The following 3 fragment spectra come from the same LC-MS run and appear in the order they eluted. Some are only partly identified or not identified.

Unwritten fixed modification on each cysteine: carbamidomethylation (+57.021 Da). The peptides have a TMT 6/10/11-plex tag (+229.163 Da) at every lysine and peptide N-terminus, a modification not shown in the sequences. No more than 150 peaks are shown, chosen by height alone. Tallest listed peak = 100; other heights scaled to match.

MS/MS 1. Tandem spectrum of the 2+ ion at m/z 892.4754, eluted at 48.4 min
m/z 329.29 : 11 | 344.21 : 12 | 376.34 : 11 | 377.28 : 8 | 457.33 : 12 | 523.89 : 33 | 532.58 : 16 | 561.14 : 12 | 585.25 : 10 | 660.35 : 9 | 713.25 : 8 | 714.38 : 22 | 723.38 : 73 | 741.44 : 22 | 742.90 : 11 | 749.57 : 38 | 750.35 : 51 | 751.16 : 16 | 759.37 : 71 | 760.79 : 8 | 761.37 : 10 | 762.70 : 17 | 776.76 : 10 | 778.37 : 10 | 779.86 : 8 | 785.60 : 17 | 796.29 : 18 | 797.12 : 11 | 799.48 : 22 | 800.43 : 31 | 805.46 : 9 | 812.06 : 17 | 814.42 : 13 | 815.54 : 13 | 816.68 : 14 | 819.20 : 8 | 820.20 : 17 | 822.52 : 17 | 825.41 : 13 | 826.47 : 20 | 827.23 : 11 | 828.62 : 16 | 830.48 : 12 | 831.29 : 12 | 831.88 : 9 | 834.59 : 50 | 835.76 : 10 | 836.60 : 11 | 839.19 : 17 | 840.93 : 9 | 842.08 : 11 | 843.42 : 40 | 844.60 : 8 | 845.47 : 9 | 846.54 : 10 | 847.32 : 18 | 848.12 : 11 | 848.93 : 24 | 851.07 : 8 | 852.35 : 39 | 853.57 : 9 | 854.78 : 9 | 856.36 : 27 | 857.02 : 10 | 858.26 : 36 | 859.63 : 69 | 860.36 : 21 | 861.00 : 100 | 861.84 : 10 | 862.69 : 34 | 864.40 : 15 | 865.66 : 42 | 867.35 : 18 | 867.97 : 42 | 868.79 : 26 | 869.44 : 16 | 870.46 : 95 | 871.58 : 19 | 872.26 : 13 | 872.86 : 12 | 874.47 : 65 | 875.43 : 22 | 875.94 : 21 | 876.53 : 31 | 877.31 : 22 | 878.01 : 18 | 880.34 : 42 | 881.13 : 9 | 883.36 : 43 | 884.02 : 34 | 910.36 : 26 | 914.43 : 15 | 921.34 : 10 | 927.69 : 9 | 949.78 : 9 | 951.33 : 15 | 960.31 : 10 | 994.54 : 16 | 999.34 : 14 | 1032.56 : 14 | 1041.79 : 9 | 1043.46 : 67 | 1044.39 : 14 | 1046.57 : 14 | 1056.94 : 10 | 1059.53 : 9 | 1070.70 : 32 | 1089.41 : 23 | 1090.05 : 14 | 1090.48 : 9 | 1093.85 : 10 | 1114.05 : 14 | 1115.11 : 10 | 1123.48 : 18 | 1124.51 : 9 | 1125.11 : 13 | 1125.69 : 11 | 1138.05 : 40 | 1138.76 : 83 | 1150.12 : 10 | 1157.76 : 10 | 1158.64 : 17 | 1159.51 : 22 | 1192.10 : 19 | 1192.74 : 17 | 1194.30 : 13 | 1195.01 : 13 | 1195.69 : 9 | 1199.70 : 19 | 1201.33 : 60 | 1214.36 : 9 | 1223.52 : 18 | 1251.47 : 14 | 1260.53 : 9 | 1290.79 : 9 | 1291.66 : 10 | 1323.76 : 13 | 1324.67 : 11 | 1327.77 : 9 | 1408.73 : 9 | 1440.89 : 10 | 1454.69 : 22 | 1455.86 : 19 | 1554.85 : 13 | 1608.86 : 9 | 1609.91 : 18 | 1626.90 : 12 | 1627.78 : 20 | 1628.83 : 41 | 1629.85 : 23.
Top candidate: VMTVTAVTTTATSDR via the M+1 peak - low, 40%
Measured neutral mass: 1782.936 Da (M+1 peak)
Labelled peaks: 883.36 is precursor-H2O^2 | 852.35 is y8 | 1454.69 is y14 | 1455.86 is y14 iso1 | 1123.48 is y11 | 951.33 is y9 | 1032.56 is b8 | 1323.76 is y13 | 814.42 is b6-H2O | 561.14 is b3 | 329.29 is b1 | 376.34 is y7^2 | 1324.67 is y13 iso1 | 761.37 is b5 | 660.35 is b4 | 1124.51 is y11 iso1 | 1608.86 is b14

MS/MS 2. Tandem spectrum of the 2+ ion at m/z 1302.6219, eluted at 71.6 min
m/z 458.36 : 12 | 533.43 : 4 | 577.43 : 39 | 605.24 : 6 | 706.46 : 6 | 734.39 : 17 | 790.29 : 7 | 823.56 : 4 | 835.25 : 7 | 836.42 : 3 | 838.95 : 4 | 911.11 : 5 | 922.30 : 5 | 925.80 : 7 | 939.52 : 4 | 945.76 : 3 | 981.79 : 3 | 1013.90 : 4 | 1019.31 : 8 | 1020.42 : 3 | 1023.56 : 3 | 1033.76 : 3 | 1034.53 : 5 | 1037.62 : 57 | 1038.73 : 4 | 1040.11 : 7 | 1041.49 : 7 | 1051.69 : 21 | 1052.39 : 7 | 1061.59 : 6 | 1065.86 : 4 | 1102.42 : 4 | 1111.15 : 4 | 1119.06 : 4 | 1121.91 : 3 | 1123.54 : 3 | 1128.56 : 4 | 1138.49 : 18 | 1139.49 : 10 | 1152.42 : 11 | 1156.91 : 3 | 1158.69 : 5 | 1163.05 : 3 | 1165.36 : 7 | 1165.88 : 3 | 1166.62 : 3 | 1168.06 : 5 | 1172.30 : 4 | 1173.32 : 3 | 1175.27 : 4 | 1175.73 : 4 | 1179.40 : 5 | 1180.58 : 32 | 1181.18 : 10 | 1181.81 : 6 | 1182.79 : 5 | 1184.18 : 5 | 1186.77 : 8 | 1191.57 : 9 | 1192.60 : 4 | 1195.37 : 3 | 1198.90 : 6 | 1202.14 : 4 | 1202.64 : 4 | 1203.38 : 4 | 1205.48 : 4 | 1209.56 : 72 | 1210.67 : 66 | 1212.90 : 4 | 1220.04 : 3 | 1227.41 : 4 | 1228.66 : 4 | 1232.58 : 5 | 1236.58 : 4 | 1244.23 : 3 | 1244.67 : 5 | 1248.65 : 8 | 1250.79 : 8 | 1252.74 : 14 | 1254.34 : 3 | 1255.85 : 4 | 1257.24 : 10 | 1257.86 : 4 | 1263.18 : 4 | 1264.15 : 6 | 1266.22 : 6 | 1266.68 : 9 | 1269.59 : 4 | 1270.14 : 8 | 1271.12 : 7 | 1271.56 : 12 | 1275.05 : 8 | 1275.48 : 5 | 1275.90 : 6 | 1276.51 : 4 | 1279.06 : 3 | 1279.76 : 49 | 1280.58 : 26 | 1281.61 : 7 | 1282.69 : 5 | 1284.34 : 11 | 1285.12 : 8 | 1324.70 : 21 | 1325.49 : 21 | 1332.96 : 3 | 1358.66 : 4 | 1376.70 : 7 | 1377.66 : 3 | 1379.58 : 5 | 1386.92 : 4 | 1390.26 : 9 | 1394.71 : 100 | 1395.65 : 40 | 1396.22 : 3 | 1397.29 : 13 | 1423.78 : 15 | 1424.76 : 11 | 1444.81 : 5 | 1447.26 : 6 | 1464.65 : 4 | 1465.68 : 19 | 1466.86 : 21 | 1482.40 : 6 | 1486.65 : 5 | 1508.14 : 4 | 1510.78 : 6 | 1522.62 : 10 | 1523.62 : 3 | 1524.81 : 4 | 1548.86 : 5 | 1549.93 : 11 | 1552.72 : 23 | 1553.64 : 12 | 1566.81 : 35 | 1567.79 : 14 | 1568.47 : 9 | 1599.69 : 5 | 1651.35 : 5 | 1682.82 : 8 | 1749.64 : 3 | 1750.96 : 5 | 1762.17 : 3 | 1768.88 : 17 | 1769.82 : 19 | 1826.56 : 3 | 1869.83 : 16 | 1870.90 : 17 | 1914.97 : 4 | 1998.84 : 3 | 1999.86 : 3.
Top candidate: VEFETSEEVDATPTFDTMGLR via the M+1 peak - high, 99%
Molecular formula: C110[13C]4H176N25[15N]O41S; Calculated mass: 2602.2312 Da; Intensity explained: 58%; Protein: Eukaryotic initiation factor 4A-III (Eif4a3l1, E9PV04); Measured neutral mass: 2603.229 Da (M+1 peak)
Labelled peaks: 1394.71 is b10 | 1209.56 is y11 | 1210.67 is y11 iso1 | 1037.62 is y9 | 1279.76 is b9 | 1395.65 is b10 iso1 | 577.43 is y5 or a3 | 1566.81 is b12 | 1180.58 is b8 | 1280.58 is b9 iso1 | 1552.72 is y14 | 1324.70 is y12 | 1466.86 is b11 iso1 | 1051.69 is b7 | 1465.68 is b11 | 1769.82 is y16 iso1 | 1138.49 is y10 | 734.39 is b4 | 1768.88 is y16 | 1870.90 is y17 iso1 | 1869.83 is y17 | 1423.78 is y13 | 1567.79 is b12 iso1 | 1553.64 is y14 iso1 | 458.36 is b2 | 1152.42 is a8 | 1424.76 is y13 iso1 | 1139.49 is y10 iso1 | 1191.57 is y11-H2O | 1376.70 is b10-H2O | 706.46 is a4 | 1548.86 is b12-H2O | 1038.73 is y9 iso1 | 1023.56 is a7 | 1377.66 is b10-H2O iso1

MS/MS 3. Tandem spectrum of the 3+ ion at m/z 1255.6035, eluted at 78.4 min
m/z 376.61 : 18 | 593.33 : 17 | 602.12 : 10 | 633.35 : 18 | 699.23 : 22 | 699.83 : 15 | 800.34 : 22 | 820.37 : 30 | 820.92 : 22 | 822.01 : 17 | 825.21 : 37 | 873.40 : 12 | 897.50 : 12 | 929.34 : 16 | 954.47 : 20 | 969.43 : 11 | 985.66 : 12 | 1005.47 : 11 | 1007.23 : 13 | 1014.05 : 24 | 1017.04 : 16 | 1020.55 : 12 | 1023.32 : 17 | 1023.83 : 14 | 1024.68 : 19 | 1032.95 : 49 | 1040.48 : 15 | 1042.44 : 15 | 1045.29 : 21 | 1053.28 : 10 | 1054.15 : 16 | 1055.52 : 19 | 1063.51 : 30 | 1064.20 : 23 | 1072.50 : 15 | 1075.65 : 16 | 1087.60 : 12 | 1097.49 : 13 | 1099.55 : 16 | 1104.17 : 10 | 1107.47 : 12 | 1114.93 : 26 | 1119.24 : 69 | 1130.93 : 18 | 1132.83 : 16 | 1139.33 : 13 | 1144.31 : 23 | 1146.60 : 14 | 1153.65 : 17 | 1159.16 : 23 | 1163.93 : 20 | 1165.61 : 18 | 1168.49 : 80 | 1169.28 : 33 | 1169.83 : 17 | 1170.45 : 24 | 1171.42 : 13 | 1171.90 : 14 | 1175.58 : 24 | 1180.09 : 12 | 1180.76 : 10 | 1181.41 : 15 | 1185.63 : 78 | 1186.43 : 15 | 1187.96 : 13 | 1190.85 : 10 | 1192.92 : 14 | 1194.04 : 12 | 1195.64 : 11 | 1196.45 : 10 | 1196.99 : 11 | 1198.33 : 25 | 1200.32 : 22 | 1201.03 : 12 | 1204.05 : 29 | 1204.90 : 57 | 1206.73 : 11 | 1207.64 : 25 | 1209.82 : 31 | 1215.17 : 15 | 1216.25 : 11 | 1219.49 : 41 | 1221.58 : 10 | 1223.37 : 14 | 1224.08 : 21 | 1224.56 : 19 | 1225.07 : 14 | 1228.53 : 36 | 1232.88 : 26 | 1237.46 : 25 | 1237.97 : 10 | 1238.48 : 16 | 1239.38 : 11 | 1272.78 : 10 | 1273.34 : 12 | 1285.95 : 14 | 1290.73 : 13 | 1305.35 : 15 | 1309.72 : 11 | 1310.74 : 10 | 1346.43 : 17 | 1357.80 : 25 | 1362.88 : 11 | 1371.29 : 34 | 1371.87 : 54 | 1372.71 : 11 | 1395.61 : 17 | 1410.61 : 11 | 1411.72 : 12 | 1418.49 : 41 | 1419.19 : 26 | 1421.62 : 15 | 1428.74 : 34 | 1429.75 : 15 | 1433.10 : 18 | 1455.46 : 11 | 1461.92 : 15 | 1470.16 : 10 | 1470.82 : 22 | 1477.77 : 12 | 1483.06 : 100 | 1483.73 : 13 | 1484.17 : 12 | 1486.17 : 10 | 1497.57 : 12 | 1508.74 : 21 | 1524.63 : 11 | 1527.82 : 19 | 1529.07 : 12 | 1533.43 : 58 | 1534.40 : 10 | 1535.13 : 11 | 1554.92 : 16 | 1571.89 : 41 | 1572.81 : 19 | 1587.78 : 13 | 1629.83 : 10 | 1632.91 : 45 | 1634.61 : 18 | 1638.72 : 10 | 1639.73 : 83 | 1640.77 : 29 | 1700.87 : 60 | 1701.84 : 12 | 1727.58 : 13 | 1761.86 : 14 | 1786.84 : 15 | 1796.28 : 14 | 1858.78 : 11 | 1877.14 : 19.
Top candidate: AQGSHDPTPPPSLDMFAEEVAEGELETPTPTQR via the M+1 peak - fairly high, 90%; alternatively LGLGIDEDEVTAEEPSAAVPDEIPPLEGDEDASR - very low, 5%
Molecular formula: C159[13C]4H252N41[15N]O58S; Calculated mass: 3762.7886 Da; Intensity explained: 26%; Protein: CD2 antigen cytoplasmic tail-binding protein 2 (Cd2bp2, Q9CWK3); Measured neutral mass: 3763.789 Da (M+1 peak)
Labelled peaks (first sequence): 1483.06 is b26^2 | 1639.73 is y30^2 | 1168.49 is b20^2 | 1119.24 is b19^2 | 1533.43 is b27^2 | 1418.49 is b25^2 | 825.21 is b6 | 1228.53 is y11 | 1371.29 is y25^2 | 1428.74 is y13 | 1204.05 is b21^2 | 699.23 is y6 | 800.34 is y7 | 954.47 is b16^2 | 1527.82 is y14 or y28^2 | 1023.32 is b8 | 929.34 is y8 | 1429.75 is y13 iso1 | 1042.44 is y9 | 1421.62 is y26^2 | 1005.47 is b8-H2O | 1470.16 is y27^2 | 1629.83 is b14 | 602.12 is y5

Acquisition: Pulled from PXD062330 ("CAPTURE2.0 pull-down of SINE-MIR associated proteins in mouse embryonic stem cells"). Source species: Mus musculus. Conditions of this sample: strain: embryonic stem cells; material: cells; extract: CAPTURE2.0 biotin pull-down (biotinylated dCas9 with MIR-targeting sgRNAs). Protease used: trypsin. Run on Orbitrap Eclipse, fragmented with CID. Fragment m/z values are accurate only to about 0.5.